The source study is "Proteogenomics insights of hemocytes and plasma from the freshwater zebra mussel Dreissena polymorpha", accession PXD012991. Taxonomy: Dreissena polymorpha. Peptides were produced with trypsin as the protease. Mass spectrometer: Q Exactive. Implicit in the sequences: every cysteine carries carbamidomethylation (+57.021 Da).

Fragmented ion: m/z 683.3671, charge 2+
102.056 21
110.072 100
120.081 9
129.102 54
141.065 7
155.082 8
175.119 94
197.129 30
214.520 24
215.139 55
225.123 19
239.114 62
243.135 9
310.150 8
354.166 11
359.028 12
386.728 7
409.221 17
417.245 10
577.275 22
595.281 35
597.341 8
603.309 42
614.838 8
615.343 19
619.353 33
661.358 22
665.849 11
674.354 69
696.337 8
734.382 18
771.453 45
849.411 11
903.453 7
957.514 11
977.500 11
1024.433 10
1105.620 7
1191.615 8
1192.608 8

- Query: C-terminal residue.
  It is arginine (R).

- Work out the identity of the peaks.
  m/z 175.119: y1+ +R
m/z 771.453: y6+
m/z 957.514: y8+ +AD
m/z 614.838: y11++ +TAV
m/z 239.114: b2+ +HT
m/z 310.150: b3+ +A
m/z 409.221: b4+ +V
m/z 595.281: b6+ +AD
m/z 696.337: b7+ +T
m/z 1191.615: b11+
m/z 577.275: b6-H2O+
m/z 674.354: precursor-H2O++
m/z 215.139: int. EI-CO
m/z 225.123: int. EI-H2O
m/z 243.135: int. EI
m/z 102.056: imm. E
m/z 110.072: imm. H

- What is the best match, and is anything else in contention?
  HTAVADTPEIRR
Probability correct: 0.99

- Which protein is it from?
  Uncharacterized protein (DPMN_075698, A0A9D3YKZ8), residues 63 to 74; the same sequence is also encoded elsewhere (other genes: 1).

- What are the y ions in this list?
  y1, y6, y8 and y11.

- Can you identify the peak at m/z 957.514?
  m/z 957.514: y8+, the last 8 residues (ADTPEIRR), charge 1+.

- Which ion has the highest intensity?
  The signal at m/z 110.072 is annotated imm. H: the immonium ion of histidine.